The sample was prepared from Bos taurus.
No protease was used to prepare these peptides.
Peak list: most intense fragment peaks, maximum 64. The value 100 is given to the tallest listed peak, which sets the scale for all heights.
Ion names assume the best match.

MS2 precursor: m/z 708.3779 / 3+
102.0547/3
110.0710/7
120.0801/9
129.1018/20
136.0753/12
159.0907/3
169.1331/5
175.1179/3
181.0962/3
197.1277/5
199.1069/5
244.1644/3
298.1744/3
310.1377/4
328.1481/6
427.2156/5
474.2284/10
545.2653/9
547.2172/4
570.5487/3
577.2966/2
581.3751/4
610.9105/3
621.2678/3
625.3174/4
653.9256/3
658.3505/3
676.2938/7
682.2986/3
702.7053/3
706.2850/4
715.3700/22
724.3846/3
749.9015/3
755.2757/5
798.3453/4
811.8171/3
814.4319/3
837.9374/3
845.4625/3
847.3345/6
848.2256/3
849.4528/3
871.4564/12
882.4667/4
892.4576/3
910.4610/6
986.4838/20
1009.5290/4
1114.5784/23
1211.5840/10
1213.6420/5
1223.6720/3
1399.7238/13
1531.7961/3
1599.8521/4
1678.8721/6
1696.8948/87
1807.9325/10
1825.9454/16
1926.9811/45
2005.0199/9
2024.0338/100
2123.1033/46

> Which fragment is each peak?
y1 at 175.1179, y4 at 474.2284, y5 at 545.2653, y6 at 658.3505, y7 at 715.3700, y8 at 814.4319, y9 at 871.4564, y10 at 986.4838, y11 at 1114.5784, y12 at 1213.6420, y13 at 1399.7238, y14++ at 749.9015, y15 at 1599.8521, y16 at 1696.8948, y17 at 1825.9454, y18 at 1926.9811, y19 at 2024.0338, b2 at 197.1277, b3 at 298.1744, b4 at 427.2156, b6 at 625.3174, b7 at 724.3846, b8 at 910.4610, b9 at 1009.5290, y16-H2O at 1678.8721, y17-H2O at 1807.9325, b8-H2O at 892.4576, a2 at 169.1331, a8 at 882.4667, precursor at 2123.1033, internal PT-H2O at 181.0962, internal PT at 199.1069, internal PTE-H2O at 310.1377, internal PTE at 328.1481, imm E at 102.0547, imm W at 159.0907

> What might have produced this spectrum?
VPTEPTVWVKDGVGLAPSDR
Estimated confidence: high, 99%

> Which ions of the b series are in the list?
b2, b3, b4, b6, b7, b8 and b9.